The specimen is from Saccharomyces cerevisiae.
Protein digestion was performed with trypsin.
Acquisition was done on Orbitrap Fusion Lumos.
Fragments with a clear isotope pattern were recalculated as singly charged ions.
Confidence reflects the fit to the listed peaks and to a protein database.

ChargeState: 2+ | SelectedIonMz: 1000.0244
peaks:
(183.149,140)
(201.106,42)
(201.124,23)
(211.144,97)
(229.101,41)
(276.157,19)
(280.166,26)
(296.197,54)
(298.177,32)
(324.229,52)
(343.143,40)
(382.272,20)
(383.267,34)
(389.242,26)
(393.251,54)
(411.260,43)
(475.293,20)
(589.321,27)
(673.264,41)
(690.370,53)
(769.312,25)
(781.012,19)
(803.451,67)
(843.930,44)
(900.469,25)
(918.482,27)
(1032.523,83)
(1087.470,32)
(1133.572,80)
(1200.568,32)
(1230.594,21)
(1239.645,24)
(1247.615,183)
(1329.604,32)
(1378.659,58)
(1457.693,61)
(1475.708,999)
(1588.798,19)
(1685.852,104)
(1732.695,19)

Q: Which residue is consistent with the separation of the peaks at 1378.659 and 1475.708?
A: Observed 97.049, residue mass 97.053, matched to proline (P).

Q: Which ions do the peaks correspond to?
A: y2 = 276.157, y3 = 389.242, y5 = 589.321, y6 = 690.370, y7 = 803.451, y8 = 918.482, y9 = 1032.523, y10 = 1133.572, y11 = 1247.615, y12 = 1378.659, y13 = 1475.708, y14 = 1588.798, y15 = 1685.852, b2 = 201.124, b4 = 411.260, y8-H2O = 900.469, y11-NH3 = 1230.594, y13-H2O = 1457.693, b3-H2O = 296.197, b4-H2O = 393.251, a4 = 383.267, internal LP-CO = 183.149, internal PM-CO = 201.106, internal LP = 211.144, internal PM = 229.101, internal SLP-H2O = 280.166, internal SLP = 298.177, internal LPL = 324.229, internal PMN = 343.143, internal PMNTND = 673.264

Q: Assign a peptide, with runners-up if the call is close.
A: ISLPLPMNTNDLTAELEK (99%)

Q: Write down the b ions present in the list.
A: b2 and b4.

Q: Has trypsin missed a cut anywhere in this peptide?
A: Missed sites: 0.

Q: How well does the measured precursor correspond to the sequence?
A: m/z (calc) = 1000.0244; error = 0.0 ppm.